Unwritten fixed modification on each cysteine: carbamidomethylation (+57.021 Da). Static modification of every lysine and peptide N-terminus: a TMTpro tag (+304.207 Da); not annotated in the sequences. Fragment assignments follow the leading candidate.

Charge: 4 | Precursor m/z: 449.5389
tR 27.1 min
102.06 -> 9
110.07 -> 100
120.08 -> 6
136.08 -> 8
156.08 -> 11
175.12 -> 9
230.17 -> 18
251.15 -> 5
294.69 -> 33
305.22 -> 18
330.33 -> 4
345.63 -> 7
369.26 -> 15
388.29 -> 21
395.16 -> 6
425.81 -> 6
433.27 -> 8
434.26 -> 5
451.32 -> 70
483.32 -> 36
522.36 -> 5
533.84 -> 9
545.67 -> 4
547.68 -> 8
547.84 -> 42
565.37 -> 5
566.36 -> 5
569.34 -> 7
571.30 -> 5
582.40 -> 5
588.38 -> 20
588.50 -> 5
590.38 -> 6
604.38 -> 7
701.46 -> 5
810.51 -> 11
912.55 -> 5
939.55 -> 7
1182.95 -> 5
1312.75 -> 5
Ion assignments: 451.32 = y1 +K | 588.38 = y2 +H | 294.69 = y2++ | 701.46 = y3 +L | 369.26 = b1++ +K | 425.81 = b2++ +I | 483.32 = b3++ +D | 547.84 = b4++ +E | 604.38 = b5++ +L | 251.15 = LH internal | 102.06 = imm(E) | 110.07 = imm(H) | 305.22 = whole tag
Best candidate: KIDELHK
Conf.: confident, 99%
Close rivals: none found
Formula: C63[13C]21H142N14[15N]6O21; Calculated monoisotopic mass: 1794.1185 Da; Explained intensity: 65%; Protein match: A-kinase anchor protein 9 (Akap9, Q70FJ1); Position in protein: 1122-1128; Protein's organism: Mus musculus; Stretches of unproven order: none

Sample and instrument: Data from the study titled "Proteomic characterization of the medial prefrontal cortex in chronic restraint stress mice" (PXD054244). The sample comes from Mus musculus. Sample details: material: medial prefrontal cortex. Proteolytic enzyme: trypsin. MS used: Orbitrap Fusion Lumos.